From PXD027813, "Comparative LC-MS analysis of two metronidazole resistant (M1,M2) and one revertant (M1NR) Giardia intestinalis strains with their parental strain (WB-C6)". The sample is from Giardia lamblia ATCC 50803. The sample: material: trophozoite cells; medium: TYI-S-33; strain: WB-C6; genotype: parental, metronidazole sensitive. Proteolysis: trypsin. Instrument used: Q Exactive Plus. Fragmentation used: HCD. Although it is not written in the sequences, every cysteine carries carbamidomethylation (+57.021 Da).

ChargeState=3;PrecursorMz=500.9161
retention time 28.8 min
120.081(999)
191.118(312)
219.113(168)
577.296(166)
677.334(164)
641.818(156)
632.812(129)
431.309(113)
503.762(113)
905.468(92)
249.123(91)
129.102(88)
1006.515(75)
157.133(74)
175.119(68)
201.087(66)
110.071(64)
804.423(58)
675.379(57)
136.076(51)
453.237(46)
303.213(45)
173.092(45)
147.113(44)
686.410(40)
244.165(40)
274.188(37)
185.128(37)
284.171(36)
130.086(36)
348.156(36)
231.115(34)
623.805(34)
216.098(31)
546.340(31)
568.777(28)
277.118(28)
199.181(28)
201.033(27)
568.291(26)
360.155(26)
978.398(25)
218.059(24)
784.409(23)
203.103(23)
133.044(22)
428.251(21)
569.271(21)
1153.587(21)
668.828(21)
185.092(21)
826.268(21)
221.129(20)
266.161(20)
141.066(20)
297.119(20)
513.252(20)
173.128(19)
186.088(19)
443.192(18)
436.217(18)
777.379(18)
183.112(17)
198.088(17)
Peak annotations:
- y1, 147.113
- y2, 303.213
- y3, 431.309
- y4, 546.340
- y5, 675.379
- y6, 804.423
- y7, 905.468
- y7²⁺, 453.237
- y8, 1006.515
- y8²⁺, 503.762
- y9, 1153.587
- y9²⁺, 577.296
- y10²⁺, 641.818
- y11²⁺, 677.334
- b2, 219.113
- b3, 348.156
- y1-H2O, 129.102
- y1-NH3, 130.086
- y9-H2O²⁺, 568.291
- y9-NH3²⁺, 568.777
- y10-H2O²⁺, 632.812
- y11-NH3²⁺, 668.828
- a2, 191.118
- internal-AE-CO, 173.092
- internal-TT-H2O, 185.092
- internal-AE, 201.087
- internal-TT, 203.103
- internal-FT-CO, 221.129
- internal-FT, 249.123
- internal-EF, 277.118
- imm. F, 120.081
Candidate sequences: {"FAEFTTEEDKRK": 0.99}
PTMs: none | Theoretical neutral mass: 1499.7256 Da | Mass error: +0.6 ppm | Share of listed intensity explained: 77% | Cleavages seen: 11 of 11 | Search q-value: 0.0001 | Species: Giardia intestinalis | Measured neutral mass: 1499.726 Da | Order not shown by the fragments: none